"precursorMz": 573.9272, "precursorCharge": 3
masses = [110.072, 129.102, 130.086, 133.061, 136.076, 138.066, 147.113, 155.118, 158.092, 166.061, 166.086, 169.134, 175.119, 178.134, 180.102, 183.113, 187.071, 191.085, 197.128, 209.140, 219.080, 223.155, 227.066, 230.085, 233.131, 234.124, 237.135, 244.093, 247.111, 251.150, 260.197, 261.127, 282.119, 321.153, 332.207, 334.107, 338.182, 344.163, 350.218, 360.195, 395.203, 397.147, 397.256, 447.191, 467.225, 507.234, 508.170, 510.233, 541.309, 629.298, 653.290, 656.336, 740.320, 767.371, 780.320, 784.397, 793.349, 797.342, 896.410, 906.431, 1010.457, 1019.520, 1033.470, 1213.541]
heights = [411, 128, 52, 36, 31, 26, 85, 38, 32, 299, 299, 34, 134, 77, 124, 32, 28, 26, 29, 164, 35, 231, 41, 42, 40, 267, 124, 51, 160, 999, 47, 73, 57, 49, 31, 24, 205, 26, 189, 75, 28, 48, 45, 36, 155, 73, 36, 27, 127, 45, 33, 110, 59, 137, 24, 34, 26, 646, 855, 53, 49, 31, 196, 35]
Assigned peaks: 147.113 (y1); 260.197 (y2); 397.256 (y3); 541.309 (y5); 656.336 (y6); 784.397 (y7); 1213.541 (y11); 247.111 (b2); 360.195 (b3); 507.234 (b4); 129.102 (y1-H2O); 130.086 (y1-NH3); 767.371 (y7-NH3); 1010.457 (y9-NH3); 183.113 (b2-CH4SO); 629.298 (b6-CH4SO); 110.072 (imm(H))
Peptide call: VM[Oxidation]IM[Oxidation]ADQDQDGSHIK, probability 99%
Modifications: oxidation on M2 and oxidation on M4
Calculated mass: 1718.7604 Da
Matched intensity: 21%
Neutral mass: 1718.760 Da
Stretches of unproven order: V1-M2, A5-D8, G11-S12

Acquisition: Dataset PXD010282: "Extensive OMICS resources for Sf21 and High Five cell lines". Species in the dataset: Spodoptera frugiperda and Trichoplusia ni. Conditions of this sample: strain: Sf21; material: cells; extract: tryptic peptides, high pH reversed-phase prefractionated; method: MaxQuant Andromeda peak list, HCD FTMS. The peptides result from digestion with trypsin. Peaks come from MaxQuant's processed lists, in which most multiply charged fragments are given as 1+.